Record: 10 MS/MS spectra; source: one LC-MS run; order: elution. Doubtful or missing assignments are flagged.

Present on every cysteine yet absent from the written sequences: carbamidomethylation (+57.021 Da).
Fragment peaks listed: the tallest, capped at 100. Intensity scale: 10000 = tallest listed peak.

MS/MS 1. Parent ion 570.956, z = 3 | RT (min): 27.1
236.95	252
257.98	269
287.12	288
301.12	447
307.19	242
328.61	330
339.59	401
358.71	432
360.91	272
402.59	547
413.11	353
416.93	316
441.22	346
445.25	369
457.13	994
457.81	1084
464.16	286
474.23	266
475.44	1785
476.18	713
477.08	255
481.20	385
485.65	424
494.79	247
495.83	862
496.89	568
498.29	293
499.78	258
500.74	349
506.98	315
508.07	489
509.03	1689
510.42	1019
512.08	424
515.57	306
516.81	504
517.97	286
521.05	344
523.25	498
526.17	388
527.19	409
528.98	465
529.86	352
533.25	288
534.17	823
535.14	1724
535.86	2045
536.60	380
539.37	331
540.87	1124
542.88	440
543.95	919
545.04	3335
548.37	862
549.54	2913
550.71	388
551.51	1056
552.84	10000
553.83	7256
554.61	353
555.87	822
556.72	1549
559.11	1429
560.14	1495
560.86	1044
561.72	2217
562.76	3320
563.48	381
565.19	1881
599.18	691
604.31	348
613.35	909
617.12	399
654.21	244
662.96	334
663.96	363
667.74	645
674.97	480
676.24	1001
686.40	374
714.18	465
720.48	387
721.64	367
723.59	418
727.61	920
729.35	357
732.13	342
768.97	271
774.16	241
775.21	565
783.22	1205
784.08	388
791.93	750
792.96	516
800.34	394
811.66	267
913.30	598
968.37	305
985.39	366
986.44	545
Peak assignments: y4 (476.18); y5 +H (613.35); y12^2 (727.61); b11^2 (676.24); b9-18^2 (540.87); b13^2 or y13-18^2 (783.22); prec-18^3 (565.19); y4 isotope (477.08)
Interpretation: KEKEPEEEVHDLTK
Estimated probability: 0.95
Molecular formula: C73H119N19O28; Neutral mass: 1709.846 Da

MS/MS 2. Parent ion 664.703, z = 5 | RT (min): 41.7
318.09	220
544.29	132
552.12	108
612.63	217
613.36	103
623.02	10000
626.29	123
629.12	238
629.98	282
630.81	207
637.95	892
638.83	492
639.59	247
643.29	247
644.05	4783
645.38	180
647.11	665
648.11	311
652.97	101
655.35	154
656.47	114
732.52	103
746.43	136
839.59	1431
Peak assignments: no assignments
Interpretation: unknown
Neutral mass: 3318.479 Da

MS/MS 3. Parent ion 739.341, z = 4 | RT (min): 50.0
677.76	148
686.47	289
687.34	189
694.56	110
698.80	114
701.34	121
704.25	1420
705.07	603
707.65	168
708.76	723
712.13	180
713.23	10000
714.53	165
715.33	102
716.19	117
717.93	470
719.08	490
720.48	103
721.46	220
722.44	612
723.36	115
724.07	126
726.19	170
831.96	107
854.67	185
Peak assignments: no assignments
Interpretation: no peptide assigned
Neutral mass: 2953.335 Da

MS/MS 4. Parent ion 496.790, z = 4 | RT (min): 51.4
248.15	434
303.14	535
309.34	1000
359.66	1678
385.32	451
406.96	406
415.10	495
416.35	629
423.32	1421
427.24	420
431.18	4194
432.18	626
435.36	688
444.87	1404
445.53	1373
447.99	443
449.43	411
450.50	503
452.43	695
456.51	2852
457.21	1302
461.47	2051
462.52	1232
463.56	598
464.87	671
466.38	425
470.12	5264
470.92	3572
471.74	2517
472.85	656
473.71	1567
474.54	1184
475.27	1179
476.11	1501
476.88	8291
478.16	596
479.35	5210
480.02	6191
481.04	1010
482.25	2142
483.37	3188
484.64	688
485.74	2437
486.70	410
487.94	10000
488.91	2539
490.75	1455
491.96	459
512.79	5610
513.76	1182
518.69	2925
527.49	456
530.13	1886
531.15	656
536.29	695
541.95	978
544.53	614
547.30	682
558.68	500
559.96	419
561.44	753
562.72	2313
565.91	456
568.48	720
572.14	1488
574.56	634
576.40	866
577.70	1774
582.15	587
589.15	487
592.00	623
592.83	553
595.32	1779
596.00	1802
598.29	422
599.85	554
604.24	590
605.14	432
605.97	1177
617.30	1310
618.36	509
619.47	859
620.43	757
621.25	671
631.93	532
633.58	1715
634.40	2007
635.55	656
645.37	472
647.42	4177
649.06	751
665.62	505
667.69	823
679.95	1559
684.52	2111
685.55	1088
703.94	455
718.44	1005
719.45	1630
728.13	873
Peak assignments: y2 +QR (303.14); y3 +Q (431.18); y4 +V (530.13); y5 +S (617.30); y6 +T (718.44); b4 (457.21); b10^2 (541.95); b13^2 +AIT (684.52); b14^2 +S (728.13); b5-18 (595.32); y3 isotope (432.18); y4 isotope (531.15); y5 isotope (618.36)
Interpretation: SRVNRLSVLGAITSVQQR
Estimated probability: 0.99
Molecular formula: C83H150N30O26; Neutral mass: 1983.131 Da

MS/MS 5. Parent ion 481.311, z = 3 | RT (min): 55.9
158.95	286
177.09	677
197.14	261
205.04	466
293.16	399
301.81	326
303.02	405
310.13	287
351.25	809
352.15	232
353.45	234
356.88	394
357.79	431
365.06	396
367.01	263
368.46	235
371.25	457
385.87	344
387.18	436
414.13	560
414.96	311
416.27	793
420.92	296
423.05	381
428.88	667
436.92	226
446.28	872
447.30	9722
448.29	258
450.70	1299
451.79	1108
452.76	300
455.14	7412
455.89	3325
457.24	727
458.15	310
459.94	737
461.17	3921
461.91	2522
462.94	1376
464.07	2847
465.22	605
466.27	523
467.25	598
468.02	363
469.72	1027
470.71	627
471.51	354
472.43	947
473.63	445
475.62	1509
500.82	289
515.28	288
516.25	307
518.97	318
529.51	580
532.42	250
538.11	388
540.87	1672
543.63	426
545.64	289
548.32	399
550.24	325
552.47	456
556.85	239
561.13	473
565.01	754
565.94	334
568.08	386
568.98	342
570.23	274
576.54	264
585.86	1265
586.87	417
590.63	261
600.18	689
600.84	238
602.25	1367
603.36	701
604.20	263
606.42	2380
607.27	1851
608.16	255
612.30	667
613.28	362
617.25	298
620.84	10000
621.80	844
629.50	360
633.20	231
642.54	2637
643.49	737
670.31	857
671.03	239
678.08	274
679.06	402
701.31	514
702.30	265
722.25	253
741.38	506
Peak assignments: y3 +LKR (416.27); y4 +V (515.28); y5 +S (602.25); y6 +V (701.31); y6^2 (351.25); y10^2 (585.86); y11^2 +L (642.54); b2 +SA (158.95); b7 (741.38); b9^2 +VS (464.07); b9-18^2 (455.14); prec-18^3 (475.62); y5 isotope (603.36); y6 isotope (702.30)
Interpretation: SALLRTVVSVLKR
Estimated probability: 0.99
Molecular formula: C64H120N20O17; Neutral mass: 1440.911 Da

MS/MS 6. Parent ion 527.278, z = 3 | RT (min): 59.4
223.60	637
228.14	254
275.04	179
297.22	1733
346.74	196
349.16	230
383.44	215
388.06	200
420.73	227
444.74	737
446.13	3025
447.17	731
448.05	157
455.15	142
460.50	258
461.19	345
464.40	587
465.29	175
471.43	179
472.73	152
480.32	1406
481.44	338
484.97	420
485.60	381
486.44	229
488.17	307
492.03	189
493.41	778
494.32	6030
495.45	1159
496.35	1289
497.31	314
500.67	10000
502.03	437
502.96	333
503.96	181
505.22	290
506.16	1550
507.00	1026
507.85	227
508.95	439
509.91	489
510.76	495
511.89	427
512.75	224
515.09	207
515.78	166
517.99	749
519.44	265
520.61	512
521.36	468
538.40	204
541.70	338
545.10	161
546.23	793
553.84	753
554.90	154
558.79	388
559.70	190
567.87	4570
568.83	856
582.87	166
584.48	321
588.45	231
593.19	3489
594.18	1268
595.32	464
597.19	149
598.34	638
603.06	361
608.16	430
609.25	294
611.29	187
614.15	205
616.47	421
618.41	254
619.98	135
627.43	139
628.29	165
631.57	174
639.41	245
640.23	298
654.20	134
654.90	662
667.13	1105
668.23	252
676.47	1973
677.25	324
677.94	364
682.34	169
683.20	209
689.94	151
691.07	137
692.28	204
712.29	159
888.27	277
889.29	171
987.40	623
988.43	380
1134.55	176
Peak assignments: y3 +SSR (349.16); y4 +P (446.13); y5 +F (593.19); y5^2 (297.22); y6 +V (692.28); b7 (888.27); b7^2 (444.74); b8 +V (987.40); b8^2 (494.32); b9^2 +F (567.87); y4 isotope (447.17); y5 isotope (594.18); b7 isotope (889.29); b8 isotope (988.43)
Interpretation: RLLFDQDVFPSSR
Estimated probability: 0.99
Molecular formula: C71H110N20O21; Neutral mass: 1578.812 Da

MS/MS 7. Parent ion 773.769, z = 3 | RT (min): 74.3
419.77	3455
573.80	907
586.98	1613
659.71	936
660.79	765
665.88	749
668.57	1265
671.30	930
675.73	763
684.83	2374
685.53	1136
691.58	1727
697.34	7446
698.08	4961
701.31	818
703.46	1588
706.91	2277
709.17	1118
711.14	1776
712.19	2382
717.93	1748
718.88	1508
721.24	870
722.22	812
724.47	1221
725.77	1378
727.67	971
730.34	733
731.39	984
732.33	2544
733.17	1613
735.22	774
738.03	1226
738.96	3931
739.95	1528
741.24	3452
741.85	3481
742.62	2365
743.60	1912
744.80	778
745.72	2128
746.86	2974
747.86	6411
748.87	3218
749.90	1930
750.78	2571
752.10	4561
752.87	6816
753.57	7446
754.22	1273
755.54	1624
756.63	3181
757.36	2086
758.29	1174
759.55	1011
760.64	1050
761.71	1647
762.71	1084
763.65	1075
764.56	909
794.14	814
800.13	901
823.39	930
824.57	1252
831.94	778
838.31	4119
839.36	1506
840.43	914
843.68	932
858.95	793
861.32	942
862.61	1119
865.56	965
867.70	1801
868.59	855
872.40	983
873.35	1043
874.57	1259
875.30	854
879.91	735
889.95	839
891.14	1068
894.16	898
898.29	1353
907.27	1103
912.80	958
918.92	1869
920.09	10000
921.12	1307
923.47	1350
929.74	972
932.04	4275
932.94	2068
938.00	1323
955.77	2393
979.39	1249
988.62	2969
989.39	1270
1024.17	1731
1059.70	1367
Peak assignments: y7^2 (419.77); b6 (671.30); b14^2 (741.85); y7 or b16^2 (838.31)
Interpretation: ESEVLIGNLGDKLIPPQDILR
Estimated probability: 0.90
Molecular formula: C103H175N27O33; Neutral mass: 2318.285 Da

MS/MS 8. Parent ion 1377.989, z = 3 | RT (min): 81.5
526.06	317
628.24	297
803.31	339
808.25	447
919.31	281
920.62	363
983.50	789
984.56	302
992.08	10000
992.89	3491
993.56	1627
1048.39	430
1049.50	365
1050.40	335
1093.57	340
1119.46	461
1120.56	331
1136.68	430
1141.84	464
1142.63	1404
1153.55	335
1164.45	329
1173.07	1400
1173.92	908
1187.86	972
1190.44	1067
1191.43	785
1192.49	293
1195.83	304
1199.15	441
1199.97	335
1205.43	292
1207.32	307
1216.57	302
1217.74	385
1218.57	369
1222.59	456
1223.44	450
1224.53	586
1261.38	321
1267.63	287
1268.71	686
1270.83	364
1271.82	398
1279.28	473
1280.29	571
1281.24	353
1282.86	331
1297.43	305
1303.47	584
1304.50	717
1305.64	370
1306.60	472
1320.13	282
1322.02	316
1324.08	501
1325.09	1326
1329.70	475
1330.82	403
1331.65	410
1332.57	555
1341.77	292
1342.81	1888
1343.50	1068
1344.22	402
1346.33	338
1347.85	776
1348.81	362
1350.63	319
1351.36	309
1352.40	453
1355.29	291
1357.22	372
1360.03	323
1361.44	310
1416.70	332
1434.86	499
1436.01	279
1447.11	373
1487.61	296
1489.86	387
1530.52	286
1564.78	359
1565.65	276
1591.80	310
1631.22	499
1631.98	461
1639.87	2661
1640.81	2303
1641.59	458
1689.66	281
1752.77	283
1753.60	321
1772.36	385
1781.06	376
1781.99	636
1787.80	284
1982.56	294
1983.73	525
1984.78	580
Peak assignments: no assignments
Interpretation: unknown
Neutral mass: 4130.945 Da

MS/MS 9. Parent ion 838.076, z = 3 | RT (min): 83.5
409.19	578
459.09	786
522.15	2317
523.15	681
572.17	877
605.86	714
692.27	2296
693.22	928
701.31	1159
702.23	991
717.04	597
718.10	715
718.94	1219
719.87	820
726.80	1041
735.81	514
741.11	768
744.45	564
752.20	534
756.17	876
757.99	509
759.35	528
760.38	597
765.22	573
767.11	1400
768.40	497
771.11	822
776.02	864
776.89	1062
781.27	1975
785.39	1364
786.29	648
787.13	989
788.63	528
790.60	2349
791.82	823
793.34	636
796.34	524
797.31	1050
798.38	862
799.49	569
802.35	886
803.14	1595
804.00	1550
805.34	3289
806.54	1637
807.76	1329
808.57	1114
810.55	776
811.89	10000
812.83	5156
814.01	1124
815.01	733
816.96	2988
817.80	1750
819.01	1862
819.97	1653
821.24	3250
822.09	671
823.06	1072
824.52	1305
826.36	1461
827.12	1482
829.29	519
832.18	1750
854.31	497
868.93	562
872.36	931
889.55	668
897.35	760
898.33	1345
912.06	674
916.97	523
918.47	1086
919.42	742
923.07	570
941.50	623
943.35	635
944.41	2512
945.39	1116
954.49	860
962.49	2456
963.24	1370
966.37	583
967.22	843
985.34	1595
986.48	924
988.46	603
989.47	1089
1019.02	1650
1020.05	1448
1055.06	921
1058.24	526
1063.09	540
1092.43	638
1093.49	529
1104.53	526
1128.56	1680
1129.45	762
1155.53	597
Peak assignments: no assignments
Interpretation: no confident match
Neutral mass: 2511.206 Da

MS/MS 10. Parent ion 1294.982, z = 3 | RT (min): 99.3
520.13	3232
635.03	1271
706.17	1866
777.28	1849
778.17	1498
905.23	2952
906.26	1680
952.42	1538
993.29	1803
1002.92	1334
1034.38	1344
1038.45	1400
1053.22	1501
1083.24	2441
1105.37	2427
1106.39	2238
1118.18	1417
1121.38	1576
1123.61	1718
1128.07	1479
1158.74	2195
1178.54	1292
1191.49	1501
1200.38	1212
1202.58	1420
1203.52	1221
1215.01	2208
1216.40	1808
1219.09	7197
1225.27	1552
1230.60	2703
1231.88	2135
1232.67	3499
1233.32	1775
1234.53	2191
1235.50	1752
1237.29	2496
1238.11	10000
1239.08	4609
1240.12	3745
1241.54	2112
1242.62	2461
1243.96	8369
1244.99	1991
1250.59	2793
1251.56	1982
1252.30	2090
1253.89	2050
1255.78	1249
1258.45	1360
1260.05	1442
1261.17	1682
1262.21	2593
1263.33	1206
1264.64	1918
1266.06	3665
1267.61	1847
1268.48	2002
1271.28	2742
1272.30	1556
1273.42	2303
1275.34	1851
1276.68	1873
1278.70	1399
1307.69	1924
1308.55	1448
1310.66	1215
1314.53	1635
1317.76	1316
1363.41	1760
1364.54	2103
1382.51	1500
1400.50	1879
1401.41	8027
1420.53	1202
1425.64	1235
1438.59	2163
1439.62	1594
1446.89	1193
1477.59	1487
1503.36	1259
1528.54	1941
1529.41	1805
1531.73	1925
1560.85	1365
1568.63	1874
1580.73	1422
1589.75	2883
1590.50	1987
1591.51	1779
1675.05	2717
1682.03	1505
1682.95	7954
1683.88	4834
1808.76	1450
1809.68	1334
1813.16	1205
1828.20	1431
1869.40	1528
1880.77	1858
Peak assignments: y4 (520.13); y6 +AD (706.17); y7 +A (777.28); y8 +K (905.23); y9 +E (1034.38); y10 +A (1105.37); y11 +E (1234.53); y12 +E (1363.41); y21^2 (1158.74); y25^2 (1400.50); b11 (1310.66); b12 +Q (1438.59); b15 +EQL (1808.76); y11-18 (1216.40); b12-18 (1420.53); y5 or y17^3 (635.03); b19^2 or b9 (1083.24); y8 isotope (906.26); y11 isotope (1235.50); b12 isotope (1439.62); b15 isotope (1809.68)
Interpretation: IQLLEEELDRAQEQLATALQNLEEAEKAADESER
Estimated probability: 0.99
Molecular formula: C162H268N46O64; Neutral mass: 3881.924 Da

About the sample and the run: Proteolysis was carried out with trypsin. Acquired with CID fragmentation. Fragment m/z values are accurate only to about 0.5.